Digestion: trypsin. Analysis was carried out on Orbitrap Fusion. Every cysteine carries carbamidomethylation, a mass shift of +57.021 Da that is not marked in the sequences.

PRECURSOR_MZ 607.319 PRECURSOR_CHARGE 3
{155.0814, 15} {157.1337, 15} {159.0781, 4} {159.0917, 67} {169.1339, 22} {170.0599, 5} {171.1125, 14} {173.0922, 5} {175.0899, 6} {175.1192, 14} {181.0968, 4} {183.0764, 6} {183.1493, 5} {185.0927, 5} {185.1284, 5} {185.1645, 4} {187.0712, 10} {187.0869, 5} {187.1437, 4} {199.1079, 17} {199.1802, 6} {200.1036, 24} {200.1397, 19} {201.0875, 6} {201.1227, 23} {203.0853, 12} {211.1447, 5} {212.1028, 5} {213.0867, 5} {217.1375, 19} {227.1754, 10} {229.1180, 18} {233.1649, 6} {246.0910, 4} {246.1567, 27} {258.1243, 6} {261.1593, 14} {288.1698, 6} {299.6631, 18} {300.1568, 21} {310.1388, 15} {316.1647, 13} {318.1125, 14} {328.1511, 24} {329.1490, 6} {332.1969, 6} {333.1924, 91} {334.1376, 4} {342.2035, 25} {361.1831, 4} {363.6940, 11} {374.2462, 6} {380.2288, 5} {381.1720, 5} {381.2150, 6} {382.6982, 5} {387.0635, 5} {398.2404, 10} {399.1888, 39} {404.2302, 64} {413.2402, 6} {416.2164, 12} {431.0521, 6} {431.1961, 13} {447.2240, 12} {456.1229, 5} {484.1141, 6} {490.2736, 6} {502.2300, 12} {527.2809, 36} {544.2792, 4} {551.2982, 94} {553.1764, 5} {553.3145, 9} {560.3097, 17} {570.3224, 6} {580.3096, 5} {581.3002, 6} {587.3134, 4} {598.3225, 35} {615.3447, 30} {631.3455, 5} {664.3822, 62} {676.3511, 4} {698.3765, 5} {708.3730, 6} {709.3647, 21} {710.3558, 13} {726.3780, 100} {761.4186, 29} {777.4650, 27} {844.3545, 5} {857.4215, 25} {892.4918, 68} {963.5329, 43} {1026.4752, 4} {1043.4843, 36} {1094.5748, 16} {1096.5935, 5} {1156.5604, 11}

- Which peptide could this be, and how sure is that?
  KAPTEAQMADLLFAWK
Reliability: almost certain

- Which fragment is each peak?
  159.0781 AD-CO internal, 159.0917 Imm-W, 171.1125 PT-CO internal, 173.0922 EA-CO internal, 175.0899 MA-CO internal, 181.0968 PT-H2O internal, 183.0764 EA-H2O internal, 187.0712 AD internal, 199.1079 PT internal, 199.1802 LL-CO internal, 200.1036 AQ internal, 200.1397 b2, 201.0875 EA internal, 201.1227 DL-CO internal, 203.0853 MA internal, 227.1754 LL internal, 229.1180 DL internal, 233.1649 LF-CO internal, 258.1243 AW internal, 261.1593 LF internal, 299.6631 b6 2+, 300.1568 ADL internal, 310.1388 PTE-H2O internal, 316.1647 y2-NH3, 318.1125 MAD internal, 328.1511 PTE internal, 332.1969 LFA internal, 333.1924 y2, 342.2035 DLL internal, 363.6940 b7 2+, 374.2462 LLF internal, 380.2288 b4-H2O, 381.2150 b4-NH3, 398.2404 b4, 399.1888 APTE internal, 404.2302 y3, 413.2402 ADLL internal, 431.1961 MADL internal, 527.2809 b5, 551.2982 y4, 570.3224 a6, 580.3096 b6-H2O, 581.3002 b6-NH3, 598.3225 b6, 664.3822 y5, 708.3730 b7-H2O, 726.3780 b7, 777.4650 y6, 857.4215 b8, 892.4918 y7, 963.5329 y8, 1043.4843 b10, 1094.5748 y9, 1156.5604 b11

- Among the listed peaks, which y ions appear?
  y2, y3, y4, y5, y6, y7, y8 and y9.

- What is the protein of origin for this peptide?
  Bifunctional purine biosynthesis protein PurH (purH, Q5LN38, Ruegeria pomeroyi), residues 400 to 415.

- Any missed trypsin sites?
  1 found, after K1.